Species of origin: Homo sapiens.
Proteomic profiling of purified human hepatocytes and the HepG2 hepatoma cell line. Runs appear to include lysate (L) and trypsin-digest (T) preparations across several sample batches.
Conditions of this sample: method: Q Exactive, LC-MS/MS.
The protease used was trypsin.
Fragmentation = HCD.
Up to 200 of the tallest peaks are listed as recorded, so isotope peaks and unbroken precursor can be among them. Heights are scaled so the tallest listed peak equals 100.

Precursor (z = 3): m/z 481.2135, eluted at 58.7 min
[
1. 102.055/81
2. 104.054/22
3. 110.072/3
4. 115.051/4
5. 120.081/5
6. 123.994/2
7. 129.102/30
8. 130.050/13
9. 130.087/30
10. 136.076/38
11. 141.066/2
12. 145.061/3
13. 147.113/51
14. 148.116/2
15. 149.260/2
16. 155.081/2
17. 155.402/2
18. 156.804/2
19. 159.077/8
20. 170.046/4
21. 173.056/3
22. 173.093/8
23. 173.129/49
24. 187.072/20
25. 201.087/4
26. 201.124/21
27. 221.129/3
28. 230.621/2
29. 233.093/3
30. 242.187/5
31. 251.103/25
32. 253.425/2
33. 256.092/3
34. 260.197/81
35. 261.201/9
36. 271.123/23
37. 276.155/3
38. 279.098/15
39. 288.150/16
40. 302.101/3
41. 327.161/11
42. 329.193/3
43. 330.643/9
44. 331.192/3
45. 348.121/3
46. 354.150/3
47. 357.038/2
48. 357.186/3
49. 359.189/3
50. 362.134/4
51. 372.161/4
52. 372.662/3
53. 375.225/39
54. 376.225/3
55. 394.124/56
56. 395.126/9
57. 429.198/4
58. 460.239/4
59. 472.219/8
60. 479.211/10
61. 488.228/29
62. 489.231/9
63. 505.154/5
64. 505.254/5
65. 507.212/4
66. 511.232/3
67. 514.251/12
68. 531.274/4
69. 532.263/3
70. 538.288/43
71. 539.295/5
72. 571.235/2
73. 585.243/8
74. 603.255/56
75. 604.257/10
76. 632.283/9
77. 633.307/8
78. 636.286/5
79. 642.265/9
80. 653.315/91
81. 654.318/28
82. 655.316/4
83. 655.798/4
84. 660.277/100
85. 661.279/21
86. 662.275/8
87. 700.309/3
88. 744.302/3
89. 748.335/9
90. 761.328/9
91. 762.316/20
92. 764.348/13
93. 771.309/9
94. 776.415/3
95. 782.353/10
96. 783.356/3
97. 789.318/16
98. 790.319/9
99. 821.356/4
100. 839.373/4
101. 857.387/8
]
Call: MRAEDGEN(deam)YDIK 99%
PTMs: deamidation on N8 | Formula: C59H92N16O24S | Theoretical neutral mass: 1440.6191 Da | Cleavages seen: 11 of 11 | Protein: Tubulin-specific chaperone A (TBCA, O75347) | Position in protein: 40-51 | Taxon: Homo sapiens | Neutral mass: 1440.619 Da
Matched peaks:
m/z 660.277: b6
m/z 653.315: y5
m/z 102.055: imm E
m/z 260.197: y2
m/z 603.255: b5
m/z 394.124: internal N(deam)YD
m/z 147.113: y1
m/z 538.288: y4
m/z 375.225: y3
m/z 136.076: imm Y
m/z 130.087: y1-NH3
m/z 129.102: y1-H2O
m/z 488.228: b4
m/z 654.318: y5 M+1
m/z 251.103: internal N(deam)Y-CO
m/z 271.123: b2-NH3
m/z 104.054: imm M
m/z 661.279: b6 M+1
m/z 187.072: internal GE
m/z 288.150: b2
m/z 789.318: b7
m/z 279.098: internal N(deam)Y
m/z 764.348: y6-H2O
m/z 327.161: y5^2+
m/z 604.257: b5 M+1
m/z 782.353: y6
m/z 761.328: a7
m/z 790.319: b7 M+1
m/z 771.309: b7-H2O
m/z 632.283: a6
m/z 642.265: b6-H2O
m/z 330.643: b6^2+
m/z 261.201: y2 M+1
m/z 395.126: internal N(deam)YD M+1
m/z 489.231: b4 M+1
m/z 173.093: internal AE-CO
m/z 585.243: b5-H2O
m/z 159.077: internal GE-CO
m/z 472.219: internal RAED
m/z 539.295: y4 M+1
m/z 242.187: y2-H2O
m/z 636.286: y5-NH3
m/z 201.087: internal AE
m/z 839.373: y7
m/z 655.798: y11^2+
m/z 655.316: y5 M+2
m/z 507.212: internal N(deam)YDI
m/z 359.189: b3
m/z 331.192: a3
m/z 173.056: internal DG
m/z 357.186: internal RAE
m/z 376.225: y3 M+1
m/z 783.356: y6 M+1
m/z 302.101: internal EDG
m/z 145.061: internal DG-CO
m/z 148.116: y1 M+1